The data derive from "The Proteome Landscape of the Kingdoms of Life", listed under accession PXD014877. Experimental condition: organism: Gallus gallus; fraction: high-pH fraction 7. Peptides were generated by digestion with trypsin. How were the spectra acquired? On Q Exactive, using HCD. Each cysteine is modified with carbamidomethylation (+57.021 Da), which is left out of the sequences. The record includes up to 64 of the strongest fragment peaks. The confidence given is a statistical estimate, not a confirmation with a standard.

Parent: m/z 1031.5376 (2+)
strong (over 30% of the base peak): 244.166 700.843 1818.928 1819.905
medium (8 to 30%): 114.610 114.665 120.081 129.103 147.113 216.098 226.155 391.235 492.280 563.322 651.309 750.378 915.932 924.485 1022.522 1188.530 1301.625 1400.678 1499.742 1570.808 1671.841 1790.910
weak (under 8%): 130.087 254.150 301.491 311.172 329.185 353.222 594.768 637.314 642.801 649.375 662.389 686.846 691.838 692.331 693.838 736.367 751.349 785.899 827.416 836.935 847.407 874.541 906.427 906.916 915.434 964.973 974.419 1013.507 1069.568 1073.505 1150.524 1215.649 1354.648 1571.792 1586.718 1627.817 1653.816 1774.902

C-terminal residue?
K, lysine.

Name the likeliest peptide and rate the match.
VDNFQSRPEDIVVATFPK (confidence 0.99)

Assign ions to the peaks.
* 147.113 = y1
* 244.166 = y2
* 391.235 = y3
* 492.280 = y4
* 563.322 = y5
* 662.389 = y6
* 874.541 = y8
* 1215.649 = y11
* 924.485 = y16 2+
* 847.407 = b7
* 1073.505 = b9
* 1188.530 = b10
* 594.768 = b10 2+
* 1301.625 = b11
* 651.309 = b11 2+
* 1400.678 = b12
* 700.843 = b12 2+
* 1499.742 = b13
* 750.378 = b13 2+
* 1570.808 = b14
* 785.899 = b14 2+
* 1671.841 = b15
* 1818.928 = b16
* 129.103 = y1-H2O
* 130.087 = y1-NH3
* 226.155 = y2-H2O
* 642.801 = b11-NH3 2+
* 691.838 = b12-H2O 2+
* 692.331 = b12-NH3 2+
* 1653.816 = b15-H2O
* 827.416 = b15-H2O 2+
* 1790.910 = a16
* 1022.522 = prec-H2O 2+
* 216.098 = internal-QS
* 120.081 = imm F

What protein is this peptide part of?
Sulfotransferase (SULT1B, A0A8V0XP18, Gallus gallus), residues 31 to 48.

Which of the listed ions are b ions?
b7, b9, b10, b11, b12, b13, b14, b15 and b16.

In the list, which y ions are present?
y1, y2, y3, y4, y5, y6, y8, y11 and y16.

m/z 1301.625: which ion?
That's b11 at m/z 1301.625, in other words the first 11 residues (VDNFQSRPEDI), charge 1+.